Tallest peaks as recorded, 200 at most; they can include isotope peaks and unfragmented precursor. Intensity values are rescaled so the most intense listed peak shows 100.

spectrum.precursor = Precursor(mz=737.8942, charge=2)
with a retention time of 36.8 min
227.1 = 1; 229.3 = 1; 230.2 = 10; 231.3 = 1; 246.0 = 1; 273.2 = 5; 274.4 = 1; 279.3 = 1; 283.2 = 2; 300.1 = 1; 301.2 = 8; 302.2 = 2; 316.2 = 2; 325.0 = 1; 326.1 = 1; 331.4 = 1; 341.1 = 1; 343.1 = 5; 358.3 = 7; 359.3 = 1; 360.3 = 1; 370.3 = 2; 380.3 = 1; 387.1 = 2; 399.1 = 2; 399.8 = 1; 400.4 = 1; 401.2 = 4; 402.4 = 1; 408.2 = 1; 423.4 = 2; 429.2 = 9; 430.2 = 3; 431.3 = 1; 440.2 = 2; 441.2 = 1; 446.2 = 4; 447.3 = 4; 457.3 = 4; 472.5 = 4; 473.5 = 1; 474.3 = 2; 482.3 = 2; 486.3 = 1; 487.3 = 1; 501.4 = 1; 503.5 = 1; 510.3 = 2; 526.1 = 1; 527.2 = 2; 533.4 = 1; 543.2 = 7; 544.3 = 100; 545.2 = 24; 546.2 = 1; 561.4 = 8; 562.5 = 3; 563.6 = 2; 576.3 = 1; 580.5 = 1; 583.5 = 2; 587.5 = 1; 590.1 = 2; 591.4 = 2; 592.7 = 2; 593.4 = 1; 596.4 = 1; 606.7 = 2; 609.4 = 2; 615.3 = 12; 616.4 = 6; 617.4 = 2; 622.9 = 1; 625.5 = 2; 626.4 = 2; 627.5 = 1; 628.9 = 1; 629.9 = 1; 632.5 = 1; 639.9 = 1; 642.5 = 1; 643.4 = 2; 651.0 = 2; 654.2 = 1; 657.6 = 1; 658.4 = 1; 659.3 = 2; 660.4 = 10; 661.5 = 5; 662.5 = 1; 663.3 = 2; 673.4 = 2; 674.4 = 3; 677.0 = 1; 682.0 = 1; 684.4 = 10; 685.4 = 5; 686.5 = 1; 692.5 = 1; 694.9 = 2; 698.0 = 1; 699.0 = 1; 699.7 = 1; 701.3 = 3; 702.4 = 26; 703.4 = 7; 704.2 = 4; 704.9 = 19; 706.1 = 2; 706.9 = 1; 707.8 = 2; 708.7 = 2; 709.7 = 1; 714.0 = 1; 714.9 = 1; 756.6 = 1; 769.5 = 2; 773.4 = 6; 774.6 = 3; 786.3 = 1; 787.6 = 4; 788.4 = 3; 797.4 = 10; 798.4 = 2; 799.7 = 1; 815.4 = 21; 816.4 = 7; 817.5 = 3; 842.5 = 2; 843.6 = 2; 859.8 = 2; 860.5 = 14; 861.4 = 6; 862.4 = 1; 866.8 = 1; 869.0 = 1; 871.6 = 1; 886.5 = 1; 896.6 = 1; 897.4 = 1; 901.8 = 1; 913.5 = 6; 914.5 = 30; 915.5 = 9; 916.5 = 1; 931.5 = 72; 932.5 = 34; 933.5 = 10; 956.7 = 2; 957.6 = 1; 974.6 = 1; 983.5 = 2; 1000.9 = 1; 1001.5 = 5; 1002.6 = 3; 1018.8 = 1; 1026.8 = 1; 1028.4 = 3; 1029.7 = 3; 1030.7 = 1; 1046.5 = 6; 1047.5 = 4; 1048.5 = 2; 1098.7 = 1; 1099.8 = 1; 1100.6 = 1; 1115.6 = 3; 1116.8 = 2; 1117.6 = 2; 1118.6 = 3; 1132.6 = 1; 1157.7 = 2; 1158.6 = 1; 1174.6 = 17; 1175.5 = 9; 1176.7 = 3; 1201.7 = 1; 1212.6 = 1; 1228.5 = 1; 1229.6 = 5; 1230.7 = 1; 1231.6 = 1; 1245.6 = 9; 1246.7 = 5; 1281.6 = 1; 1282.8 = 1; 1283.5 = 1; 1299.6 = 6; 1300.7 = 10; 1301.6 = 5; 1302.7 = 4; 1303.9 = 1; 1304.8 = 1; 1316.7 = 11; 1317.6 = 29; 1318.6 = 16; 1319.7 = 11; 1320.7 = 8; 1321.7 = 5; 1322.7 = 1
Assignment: (+229.16)-AGADASIVSNNAR (99%)
Chemical formula: C57[13C]4H104N19[15N]O22
Precursor mass error: -0.0 ppm
Intensity explained: 62%
Bond coverage: 12 of 12
Protein match: Uncharacterized protein (PECAL_1P32110, A0A8J2SFI3)
Position in protein: 92-104
Protein's organism: Pelagomonas calceolata
Neutral mass: 1473.774 Da
Fragment ions: b4 (544.3) | y9 (931.5) | y9 M+1 (932.5) | b8 (914.5) | b6 (702.4) | b4 M+1 (545.2) | b7 (815.4) | y12 (1174.6) | y8 (860.5) | b5 (615.3) | b7-18 (797.4) | b12 (1300.7) | y6 (660.4) | b6-18 (684.4) | b3 (429.2) | y12 M+1 (1175.5) | b8 M+1 (915.5) | y5 (561.4) | b1 (301.2) | b2 (358.3) | b7 M+1 (816.4) | y5-18 (543.2) | b6 M+1 (703.4) | y8 M+1 (861.4) | y10 (1046.5) | y7 (773.4) | y9-18 (913.5) | b5 M+1 (616.4) | a1 (273.2) | b11 (1229.6) | b12 M+1 (1301.6) | y6 M+1 (661.5) | y3-17 (343.1) | b9 (1001.5) | b6-18 M+1 (685.4) | a3 (401.2) | y10 M+1 (1047.5) | y10-18 (1028.4) | a6 (674.4) | y7 M+1 (774.6) | b3 M+1 (430.2) | b10 (1115.6) | b9 M+1 (1002.6) | y5 M+1 (562.5) | b7-18 M+1 (798.4) | y6-17 (643.4) | y11 (1117.6) | b11 M+1 (1230.7) | b2 M+1 (359.3)

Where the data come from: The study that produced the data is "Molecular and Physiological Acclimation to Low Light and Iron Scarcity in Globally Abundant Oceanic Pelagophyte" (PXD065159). This one is from Pelagomonas calceolata. Experimental condition: strain: CCMP1756; material: cells; medium: Aquil synthetic seawater; mixed conditions: iron replete, deplete and resupply at high and low light, day and night, plus pooled reference; fraction: 3. The sample was digested using trypsin. Instrument: LTQ Orbitrap Velos, CID. Fragment m/z values are accurate only to about 0.5.